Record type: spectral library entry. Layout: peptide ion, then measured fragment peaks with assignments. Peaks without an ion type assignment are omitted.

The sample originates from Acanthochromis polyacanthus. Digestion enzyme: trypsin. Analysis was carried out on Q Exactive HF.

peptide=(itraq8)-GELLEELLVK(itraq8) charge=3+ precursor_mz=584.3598
102.055[0.23] Imm-E|305.210[0.23] whole tag|451.316[1.00] y1|
491.276[0.15] b2|550.386[0.39] y2|604.360[0.27] b3|
663.467[0.10] y3|717.441[0.18] b4|846.486[0.19] b5|
975.531[0.37] b6|1088.606[0.08] b7
Match confidence: fairly confident, 90%

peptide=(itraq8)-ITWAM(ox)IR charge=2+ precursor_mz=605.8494
104.053[0.16] Imm-M|112.087[0.11] Imm-R-NH3|158.092[0.21] y1-NH3|
159.091[0.17] Imm-W|175.119[1.00] y1|271.176[0.13] y2-NH3|
288.202[0.40] y2|305.211[0.51] whole tag|390.299[0.17] a1|
418.294[0.69] b1|501.332[0.06] b2-H2O|519.339[0.12] b2|
573.852[0.29] precursor-CH4SO++|628.357[0.18] y5-CH4SO|729.403[0.64] y6-CH4SO|
776.450[0.14] b4|793.405[0.24] y6
Match confidence: confident, 99%